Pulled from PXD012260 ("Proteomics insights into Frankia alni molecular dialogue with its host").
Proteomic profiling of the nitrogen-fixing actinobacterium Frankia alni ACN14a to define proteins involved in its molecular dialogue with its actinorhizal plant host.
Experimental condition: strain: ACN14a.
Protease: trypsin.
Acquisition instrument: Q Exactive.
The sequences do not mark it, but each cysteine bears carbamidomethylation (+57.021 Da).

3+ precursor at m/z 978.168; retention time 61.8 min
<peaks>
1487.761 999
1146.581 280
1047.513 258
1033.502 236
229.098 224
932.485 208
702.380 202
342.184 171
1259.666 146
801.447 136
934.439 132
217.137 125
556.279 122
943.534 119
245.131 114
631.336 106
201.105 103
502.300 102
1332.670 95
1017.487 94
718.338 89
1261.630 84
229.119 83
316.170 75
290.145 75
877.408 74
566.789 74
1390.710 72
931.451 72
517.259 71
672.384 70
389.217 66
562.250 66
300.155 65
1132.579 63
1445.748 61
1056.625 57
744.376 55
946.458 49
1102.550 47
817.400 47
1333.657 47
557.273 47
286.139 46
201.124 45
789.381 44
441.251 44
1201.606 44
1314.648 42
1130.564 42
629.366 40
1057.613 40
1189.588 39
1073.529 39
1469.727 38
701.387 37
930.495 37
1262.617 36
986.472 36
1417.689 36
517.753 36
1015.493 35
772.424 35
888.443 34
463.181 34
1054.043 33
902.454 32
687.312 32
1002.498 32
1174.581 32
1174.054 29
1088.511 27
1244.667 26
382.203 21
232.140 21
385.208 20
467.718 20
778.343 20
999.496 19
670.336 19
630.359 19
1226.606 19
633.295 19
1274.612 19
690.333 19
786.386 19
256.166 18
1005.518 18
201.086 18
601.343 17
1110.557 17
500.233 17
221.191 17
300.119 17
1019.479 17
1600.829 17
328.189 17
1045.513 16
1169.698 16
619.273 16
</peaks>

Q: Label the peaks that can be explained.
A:
ion	m/z
y2 +DR	290.145
y3 +V	389.217
y4 +L	502.300
y5 +E	631.336
y6 +A	702.380
y7 +V	801.447
y8 +M	932.485
y9 +D	1047.513
y10 +V	1146.581
y11 +I	1259.666
y12 +M	1390.710
y13 +P	1487.761
y13 2+	744.376
y14 +I	1600.829
b2 +ML	245.131
b3 +A	316.170
b7	778.343
b8 +V	877.408
b9 +G	934.439
b10 +V	1033.502
b11 +V	1132.579
b12 +E	1261.630
b13 +A	1332.670
b14 +I	1445.748
y13-H2O	1469.727
b10-H2O	1015.493
b13-H2O	1314.648
a2	217.137
EA internal	201.086
VE-CO internal	201.124
VE internal	229.119
VGV internal	256.166
PDS internal	300.119
VEA internal	300.155
VVE internal	328.189
IPM internal	342.184
GVVE internal	385.208
PMIV internal	441.251
PDSY internal	463.181
PMIVD internal	556.279
PDSYV internal	562.250
PDSYVG internal	619.273

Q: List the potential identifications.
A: {"MLAPDSYVGVVEAIPMIVDMVAELVDR": "99%"}

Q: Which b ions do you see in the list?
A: b2, b3, b7, b8, b9, b10, b11, b12, b13 and b14.